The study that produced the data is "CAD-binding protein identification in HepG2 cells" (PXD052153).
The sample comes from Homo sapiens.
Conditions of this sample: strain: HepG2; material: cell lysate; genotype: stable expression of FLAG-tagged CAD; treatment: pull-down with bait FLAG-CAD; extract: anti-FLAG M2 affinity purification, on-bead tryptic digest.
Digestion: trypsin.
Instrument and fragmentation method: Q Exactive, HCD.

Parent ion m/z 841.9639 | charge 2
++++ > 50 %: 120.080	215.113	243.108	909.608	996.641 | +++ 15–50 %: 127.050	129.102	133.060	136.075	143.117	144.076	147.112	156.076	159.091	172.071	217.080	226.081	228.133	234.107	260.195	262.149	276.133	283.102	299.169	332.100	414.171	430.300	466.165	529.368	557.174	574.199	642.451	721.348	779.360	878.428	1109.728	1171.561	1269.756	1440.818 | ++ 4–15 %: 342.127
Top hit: [Carbamidomethyl]-NAGNC[Carbamidomethyl]LSPAVIVGLLK
P(correct): 55%
Annotated peaks: {"147.112": "y1+", "260.195": "y2+", "430.300": "y4+", "529.368": "y5+", "642.451": "y6+", "909.608": "y9+", "996.641": "y10+", "1109.728": "y11+", "1269.756": "y12+", "1440.818": "y14+", "172.071": "b1+", "243.108": "b2+", "414.171": "b4+", "574.199": "b5+", "129.102": "y1-H2O+", "226.081": "b2-NH3+", "283.102": "b3-NH3+", "557.174": "b5-NH3+", "144.076": "a1+", "215.113": "a2+", "332.100": "internal-GNC[Carbamidomethyl]"}